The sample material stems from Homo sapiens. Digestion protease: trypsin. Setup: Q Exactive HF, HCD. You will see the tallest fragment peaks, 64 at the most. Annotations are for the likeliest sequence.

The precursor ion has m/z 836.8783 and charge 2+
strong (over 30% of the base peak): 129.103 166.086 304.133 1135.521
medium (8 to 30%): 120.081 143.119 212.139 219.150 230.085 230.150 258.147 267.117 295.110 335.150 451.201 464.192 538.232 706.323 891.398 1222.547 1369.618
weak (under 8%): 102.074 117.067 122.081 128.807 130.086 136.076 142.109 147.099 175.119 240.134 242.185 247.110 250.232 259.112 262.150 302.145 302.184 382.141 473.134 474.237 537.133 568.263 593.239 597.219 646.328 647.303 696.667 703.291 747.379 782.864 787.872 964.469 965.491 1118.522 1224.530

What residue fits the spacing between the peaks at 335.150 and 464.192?
The gap equals 129.042 and corresponds to glutamate (E), which has a residue mass of 129.043.

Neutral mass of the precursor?
It comes to 1671.742 Da, via (m/z − 1.00728) × 2.

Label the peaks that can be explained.
129.10 [a1], 304.13 [b2], 1135.52 [y9], 1369.62 [y11], 451.20 [b3], 295.11 [M[Oxidation]F internal], 1222.55 [y10], 335.15 [y2], 538.23 [b4], 891.40 [y7], 464.19 [y3], 120.08 [immonium F], 267.12 [M[Oxidation]F-CO internal], 706.32 [y5], 382.14 [M[Oxidation]FS internal], 593.24 [y4], 568.26 [y9^2], 175.12 [y1], 474.24 [b4-CH4SO], 240.13 [b2-CH4SO]

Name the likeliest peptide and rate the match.
[Carbamidomethyl]-VM[Oxidation]FSPFGQIEEC[Carbamidomethyl]R
Est. probability: 90%

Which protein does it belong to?
CUGBP Elav-like family member 2 (CELF2, O95319), residues 150 to 162.

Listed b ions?
b2, b3 and b4.